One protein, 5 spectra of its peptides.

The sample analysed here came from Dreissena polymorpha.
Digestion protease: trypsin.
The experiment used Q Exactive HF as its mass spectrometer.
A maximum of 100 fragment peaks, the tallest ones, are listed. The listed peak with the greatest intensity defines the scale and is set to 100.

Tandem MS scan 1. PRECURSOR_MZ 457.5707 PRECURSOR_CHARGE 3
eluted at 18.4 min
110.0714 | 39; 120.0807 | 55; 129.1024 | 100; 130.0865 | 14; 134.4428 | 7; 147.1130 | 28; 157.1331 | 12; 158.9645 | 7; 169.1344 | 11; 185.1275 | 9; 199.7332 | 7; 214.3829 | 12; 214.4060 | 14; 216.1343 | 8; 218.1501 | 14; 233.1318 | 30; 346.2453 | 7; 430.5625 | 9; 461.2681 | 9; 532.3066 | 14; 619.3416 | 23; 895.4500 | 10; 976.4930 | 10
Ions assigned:
mz,ion
147.11,y(1) +K
218.15,y(2) +A
346.25,y(3) +K
461.27,y(4) +D
532.31,y(5) +A
619.34,y(6) +S
895.45,y(8) +EF
129.10,y(1)-18
130.09,y(1)-17
233.13,a(2)
216.13,internal SK
120.08,F immonium
Shortlist:
#1 M(+15.99)LSKEFSADKAK - 0.99

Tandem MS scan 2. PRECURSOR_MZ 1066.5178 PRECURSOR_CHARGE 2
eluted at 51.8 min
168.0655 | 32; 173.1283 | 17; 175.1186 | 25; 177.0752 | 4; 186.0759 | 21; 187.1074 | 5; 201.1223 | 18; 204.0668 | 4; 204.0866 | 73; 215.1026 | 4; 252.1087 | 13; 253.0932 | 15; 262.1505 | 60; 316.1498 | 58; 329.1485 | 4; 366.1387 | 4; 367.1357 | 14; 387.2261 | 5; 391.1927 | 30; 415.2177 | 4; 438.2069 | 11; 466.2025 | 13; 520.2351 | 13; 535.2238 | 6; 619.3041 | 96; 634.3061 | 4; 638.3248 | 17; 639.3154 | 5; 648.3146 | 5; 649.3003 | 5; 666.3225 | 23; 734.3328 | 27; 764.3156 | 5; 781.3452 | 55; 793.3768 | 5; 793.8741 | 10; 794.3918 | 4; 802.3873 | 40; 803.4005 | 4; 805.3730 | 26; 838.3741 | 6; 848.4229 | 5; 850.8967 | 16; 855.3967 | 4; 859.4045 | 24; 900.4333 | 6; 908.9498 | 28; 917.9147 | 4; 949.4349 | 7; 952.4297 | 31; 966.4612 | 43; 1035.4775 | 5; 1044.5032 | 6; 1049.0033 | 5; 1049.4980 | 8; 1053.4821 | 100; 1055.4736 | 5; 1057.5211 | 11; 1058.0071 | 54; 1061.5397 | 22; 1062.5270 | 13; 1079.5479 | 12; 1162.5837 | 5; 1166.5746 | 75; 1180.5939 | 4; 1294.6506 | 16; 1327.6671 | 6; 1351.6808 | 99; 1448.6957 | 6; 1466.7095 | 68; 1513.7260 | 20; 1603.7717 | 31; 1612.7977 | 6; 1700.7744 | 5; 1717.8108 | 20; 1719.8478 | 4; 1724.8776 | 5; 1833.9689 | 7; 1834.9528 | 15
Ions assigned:
mz,ion
175.12,y(1) +R
262.15,y(2) +S
391.19,y(3) +E
520.24,y(4) +E
619.30,y(5) +V
734.33,y(6) +D
805.37,y(7) +A
952.43,y(8) +F
1053.48,y(9) +T
1166.57,y(10) +I
1294.65,y(11) +K
1351.68,y(12) +G
1466.71,y(13) +D
1603.77,y(14) +H
802.39,y(14)^2+
1717.81,y(15) +N
859.40,y(15)^2+
908.95,y(16)^2+ +V
201.12,b(2) +SL
316.15,b(3) +D
415.22,b(4) +V
666.32,b(6) +NH
781.35,b(7) +D
838.37,b(8) +G
966.46,b(9) +K
1079.55,b(10) +I
1180.59,b(11) +T
1327.67,b(12) +F
1513.73,b(14) +AD
1612.80,b(15) +V
1035.48,y(9)-18
639.32,y(11)-17^2+
1448.70,y(13)-18
793.38,y(14)-18^2+
793.87,y(14)-17^2+
1700.77,y(15)-17
850.90,y(15)-17^2+
900.43,y(16)-17^2+
648.31,b(6)-18
764.32,b(7)-17
949.43,b(9)-17
1061.54,b(10)-18
1062.53,b(10)-17
1162.58,b(11)-18
173.13,a(2)
387.23,a(4)
638.32,a(6)
1058.01,precursor-17^2+
187.11,internal DV-28
215.10,internal DV
252.11,internal NH
253.09,internal HD
367.14,internal NHD
438.21,internal HDGK
466.20,internal DVNH
Shortlist:
#1 SLDVNHDGKITFADVEESR - 0.99

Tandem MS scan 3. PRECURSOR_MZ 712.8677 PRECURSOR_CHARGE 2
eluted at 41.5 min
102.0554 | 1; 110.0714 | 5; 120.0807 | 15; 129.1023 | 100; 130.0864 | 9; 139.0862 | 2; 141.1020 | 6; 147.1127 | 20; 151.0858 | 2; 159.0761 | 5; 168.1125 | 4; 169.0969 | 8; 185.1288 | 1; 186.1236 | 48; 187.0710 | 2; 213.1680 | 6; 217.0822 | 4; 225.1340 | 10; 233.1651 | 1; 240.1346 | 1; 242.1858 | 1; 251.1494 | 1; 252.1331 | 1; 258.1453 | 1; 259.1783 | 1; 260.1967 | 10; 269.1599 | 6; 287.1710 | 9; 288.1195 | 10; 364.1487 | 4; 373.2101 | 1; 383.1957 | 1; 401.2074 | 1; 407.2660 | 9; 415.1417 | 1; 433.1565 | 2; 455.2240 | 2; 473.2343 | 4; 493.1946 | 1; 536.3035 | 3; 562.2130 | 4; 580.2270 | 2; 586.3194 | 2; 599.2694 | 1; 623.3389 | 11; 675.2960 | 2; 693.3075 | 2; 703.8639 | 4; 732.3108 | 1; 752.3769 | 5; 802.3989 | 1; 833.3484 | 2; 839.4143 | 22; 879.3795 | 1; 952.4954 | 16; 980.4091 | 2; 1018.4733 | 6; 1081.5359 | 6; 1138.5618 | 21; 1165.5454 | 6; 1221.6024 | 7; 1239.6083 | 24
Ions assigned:
mz,ion
147.11,y(1) +K
260.20,y(2) +I
407.27,y(3) +F
536.30,y(4) +E
623.34,y(5) +S
752.38,y(6) +E
839.41,y(7) +S
952.50,y(8) +I
1081.54,y(9) +E
1138.56,y(10) +G
1239.61,y(11) +T
186.12,b(2) +GK
287.17,b(3) +T
473.23,b(5) +GE
586.32,b(6) +I
802.40,b(8) +SE
1018.47,b(10) +SE
1165.55,b(11) +F
129.10,y(1)-18
130.09,y(1)-17
242.19,y(2)-18
1221.60,y(11)-18
168.11,b(2)-18
169.10,b(2)-17
269.16,b(3)-18
455.22,b(5)-18
259.18,a(3)
703.86,precursor-18^2+
159.08,internal TG
187.07,internal GE
217.08,internal SE
288.12,internal TGE
364.15,internal SEF
433.16,internal SESE
493.19,internal ESEF
102.06,E immonium
120.08,F immonium
Shortlist:
#1 GKTGEISESEFIK - 0.99

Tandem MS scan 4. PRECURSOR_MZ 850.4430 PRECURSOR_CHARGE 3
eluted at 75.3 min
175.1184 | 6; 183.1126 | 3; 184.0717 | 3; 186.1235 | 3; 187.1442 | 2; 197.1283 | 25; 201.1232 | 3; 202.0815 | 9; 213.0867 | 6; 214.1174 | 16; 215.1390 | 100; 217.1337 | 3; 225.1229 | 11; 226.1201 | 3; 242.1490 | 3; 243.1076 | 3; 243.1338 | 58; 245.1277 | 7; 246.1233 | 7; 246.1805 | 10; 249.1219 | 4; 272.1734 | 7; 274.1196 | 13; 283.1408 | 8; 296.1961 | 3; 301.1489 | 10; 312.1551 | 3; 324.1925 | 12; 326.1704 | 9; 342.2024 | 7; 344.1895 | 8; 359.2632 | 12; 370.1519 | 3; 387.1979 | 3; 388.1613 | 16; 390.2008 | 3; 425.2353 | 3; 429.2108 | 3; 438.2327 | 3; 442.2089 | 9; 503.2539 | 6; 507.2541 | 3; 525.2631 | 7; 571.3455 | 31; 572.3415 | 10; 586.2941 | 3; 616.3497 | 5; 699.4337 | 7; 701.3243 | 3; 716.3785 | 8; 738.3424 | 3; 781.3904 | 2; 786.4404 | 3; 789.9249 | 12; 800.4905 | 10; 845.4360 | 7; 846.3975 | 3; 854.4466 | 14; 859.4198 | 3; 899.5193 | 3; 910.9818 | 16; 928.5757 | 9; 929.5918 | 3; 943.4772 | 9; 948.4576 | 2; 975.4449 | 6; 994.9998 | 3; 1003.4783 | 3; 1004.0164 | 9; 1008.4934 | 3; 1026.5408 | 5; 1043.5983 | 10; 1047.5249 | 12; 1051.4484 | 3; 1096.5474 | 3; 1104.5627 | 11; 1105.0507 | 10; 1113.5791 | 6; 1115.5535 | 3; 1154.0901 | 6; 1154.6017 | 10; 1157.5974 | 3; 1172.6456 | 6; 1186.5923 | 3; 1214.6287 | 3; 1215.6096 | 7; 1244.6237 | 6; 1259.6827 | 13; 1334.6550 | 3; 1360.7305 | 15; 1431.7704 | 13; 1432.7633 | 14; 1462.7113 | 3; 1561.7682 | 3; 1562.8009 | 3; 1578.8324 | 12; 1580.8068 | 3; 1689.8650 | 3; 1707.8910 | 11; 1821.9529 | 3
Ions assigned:
mz,ion
246.18,y(2) +VK
359.26,y(3) +I
571.35,y(5) +PD
699.43,y(6) +K
800.49,y(7) +T
928.58,y(8) +K
1043.60,y(9) +D
1172.65,y(10) +E
1259.68,y(11) +S
1360.73,y(12) +T
1431.77,y(13) +A
716.38,y(13)^2+
1578.83,y(14) +F
789.92,y(14)^2+
1707.89,y(15) +E
854.45,y(15)^2+
910.98,y(16)^2+ +I
1004.02,y(17)^2+ +W
1047.52,y(18)^2+ +S
1104.56,y(19)^2+ +N
1154.09,y(20)^2+ +V
243.13,b(2) +EI
342.20,b(3) +V
1689.87,y(15)-18
845.44,y(15)-18^2+
225.12,b(2)-18
324.19,b(3)-18
438.23,b(4)-18
525.26,b(5)-18
215.14,a(2)
184.07,internal NS-18
186.12,internal VN-28
202.08,internal NS
213.09,internal PD
214.12,internal VN
246.12,internal SW-28
274.12,internal SW
283.14,internal VNS-18
301.15,internal VNS
326.17,internal PDI
370.15,internal NSW-18
388.16,internal NSW
390.20,internal IEF
425.24,internal PDIV
429.21,internal WIE
1154.60,y(20)^2+ isotope
1432.76,y(13) isotope
Shortlist:
#1 EIVNSWIEFATSEDKTKPDIVK - 0.99

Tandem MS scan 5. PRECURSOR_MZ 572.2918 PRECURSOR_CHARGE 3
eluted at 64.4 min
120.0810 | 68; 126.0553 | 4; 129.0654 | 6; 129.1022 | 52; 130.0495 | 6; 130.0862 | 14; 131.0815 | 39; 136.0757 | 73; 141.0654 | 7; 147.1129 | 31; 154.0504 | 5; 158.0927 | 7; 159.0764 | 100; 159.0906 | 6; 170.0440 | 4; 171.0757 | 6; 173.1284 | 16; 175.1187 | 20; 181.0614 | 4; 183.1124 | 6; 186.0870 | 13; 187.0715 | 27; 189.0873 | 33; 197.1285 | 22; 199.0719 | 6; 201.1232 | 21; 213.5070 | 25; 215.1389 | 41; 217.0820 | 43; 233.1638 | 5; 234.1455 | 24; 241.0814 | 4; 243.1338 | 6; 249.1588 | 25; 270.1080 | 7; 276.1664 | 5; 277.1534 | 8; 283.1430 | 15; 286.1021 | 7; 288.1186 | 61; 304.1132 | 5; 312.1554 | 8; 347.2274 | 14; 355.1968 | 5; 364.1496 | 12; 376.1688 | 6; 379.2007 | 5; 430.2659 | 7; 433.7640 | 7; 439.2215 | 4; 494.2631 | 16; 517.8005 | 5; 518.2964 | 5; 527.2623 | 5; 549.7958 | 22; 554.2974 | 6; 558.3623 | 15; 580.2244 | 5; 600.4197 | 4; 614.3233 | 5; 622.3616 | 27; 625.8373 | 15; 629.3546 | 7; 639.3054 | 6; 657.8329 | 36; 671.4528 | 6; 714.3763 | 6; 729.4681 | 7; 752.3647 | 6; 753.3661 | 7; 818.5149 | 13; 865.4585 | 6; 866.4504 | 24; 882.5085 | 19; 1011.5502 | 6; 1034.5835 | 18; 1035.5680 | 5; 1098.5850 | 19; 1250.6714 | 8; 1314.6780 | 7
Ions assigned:
mz,ion
147.11,y(1) +K
234.15,y(2) +S
347.23,y(3) +L
494.26,y(4) +M(+15.99)
622.36,y(5) +K
882.51,y(7) +FI
1011.55,y(8) +E
1098.59,y(9) +S
549.80,y(9)^2+
614.32,y(10)^2+ +E
657.83,y(11)^2+ +S
714.38,y(12)^2+ +I
159.08,b(2) +TG
288.12,b(3) +E
129.10,y(1)-18
130.09,y(1)-17
430.27,y(4)-64
558.36,y(5)-64
818.51,y(7)-64
1034.58,y(9)-64
517.80,y(9)-64^2+
625.84,y(11)-64^2+
141.07,b(2)-18
270.11,b(3)-18
131.08,a(2)
173.13,internal IS-28
183.11,internal IS-18
187.07,internal GE
189.09,internal SE-28
199.07,internal SE-18
201.12,internal IS
215.14,internal EI-28
217.08,internal SE
243.13,internal EI
286.10,internal SES-18
304.11,internal SES
364.15,internal SEF
518.30,internal EFIK
120.08,F immonium
Shortlist:
#1 TGEISESEFIKM(+15.99)LSK - 0.99

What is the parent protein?
EF-hand domain-containing protein (DPMN_065613, A0A9D3YSH6).

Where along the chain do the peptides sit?
SLDVNHDGKITFADVEESR (16-34), GKTGEISESEFIK (66-78), TGEISESEFIKMLSK (68-82), MLSKEFSADKAK (79-90), EIVNSWIEFATSEDKTKPDIVK (152-173).

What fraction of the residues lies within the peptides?
In residues: 66 of 180, or 37%.